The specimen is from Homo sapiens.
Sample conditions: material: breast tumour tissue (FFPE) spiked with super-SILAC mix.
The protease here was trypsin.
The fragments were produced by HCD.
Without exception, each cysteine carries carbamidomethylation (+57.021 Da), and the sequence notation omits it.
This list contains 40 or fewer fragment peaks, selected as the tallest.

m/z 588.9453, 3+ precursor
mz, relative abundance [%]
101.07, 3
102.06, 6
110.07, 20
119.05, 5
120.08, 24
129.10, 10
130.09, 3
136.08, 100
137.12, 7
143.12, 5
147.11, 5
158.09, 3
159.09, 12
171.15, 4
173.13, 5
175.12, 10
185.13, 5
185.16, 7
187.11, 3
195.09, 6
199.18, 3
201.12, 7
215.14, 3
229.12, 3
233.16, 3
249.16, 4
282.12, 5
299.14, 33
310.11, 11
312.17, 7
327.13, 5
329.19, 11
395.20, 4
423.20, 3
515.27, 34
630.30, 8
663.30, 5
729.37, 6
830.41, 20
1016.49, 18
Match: YYLN[Deamidated]GHWTVDWPGR
Posterior probability: 99%
Formula: C84H109N21O22
Precursor error: +4.8 ppm
Intensity explained: 75%
Protein's organism: Homo sapiens
Measured neutral mass: 1763.814 Da
Fragment matches: immonium H 110.07 | immonium Y 136.08 | y1-NH3+ 158.09 | immonium W 159.09 | int TV-CO 173.13 | y1+ 175.12 | int GH 195.09 | int TV 201.12 | int LN[Deamidated] 229.12 | a2+ 299.14 | int N[Deamidated]GH 310.11 | y3-NH3+ 312.17 | b2+ 327.13 | y3+ 329.19 | int LN[Deamidated]GH 423.20 | y4+ 515.27 | y5+ 630.30 | y11++ 663.30 | y6+ 729.37 | y7+ 830.41 | y8+ 1016.49